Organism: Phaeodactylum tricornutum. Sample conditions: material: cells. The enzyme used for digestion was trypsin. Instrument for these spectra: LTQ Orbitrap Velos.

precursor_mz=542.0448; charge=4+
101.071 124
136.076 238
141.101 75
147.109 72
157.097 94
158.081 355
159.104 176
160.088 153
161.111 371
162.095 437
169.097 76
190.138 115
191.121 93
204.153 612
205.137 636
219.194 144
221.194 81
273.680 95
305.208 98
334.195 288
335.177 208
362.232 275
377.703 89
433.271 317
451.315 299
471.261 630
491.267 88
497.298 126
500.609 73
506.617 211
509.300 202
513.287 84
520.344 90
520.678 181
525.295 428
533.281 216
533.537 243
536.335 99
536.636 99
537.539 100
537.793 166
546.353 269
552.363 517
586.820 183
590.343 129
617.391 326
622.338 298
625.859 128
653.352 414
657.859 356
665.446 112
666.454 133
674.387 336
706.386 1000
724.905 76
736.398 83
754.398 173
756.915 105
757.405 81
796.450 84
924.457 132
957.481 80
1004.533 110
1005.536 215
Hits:
1) (+304.21)-GYQTPAAFM(+15.99)SSK(+304.21)PR: high, 99%
PTMs: an iTRAQ 8-plex tag on the N-terminus, oxidation on M9 and an iTRAQ 8-plex tag on K12; Molecular formula: C82[13C]14H153N25[15N]2O27S; Theoretical neutral mass: 2164.1560 Da; Bonds covered: 8 of 13
Assignments:
513.287,y6^2
586.820,y7^2
622.338,y8^2
657.859,y9^2
706.386,y10^2
471.261,y10^3
756.915,y11^2
362.232,b1
525.295,b2
653.352,b3
754.398,b4
590.343,y8-CH4SO^2
625.859,y9-CH4SO^2
674.387,y10-CH4SO^2
724.905,y11-CH4SO^2
736.398,b4-H2O
497.298,a2
537.539,parent-H2O^4
537.793,parent-NH3^4
617.391,internal SK(+304.21)P
101.071,imm Q
136.076,imm Y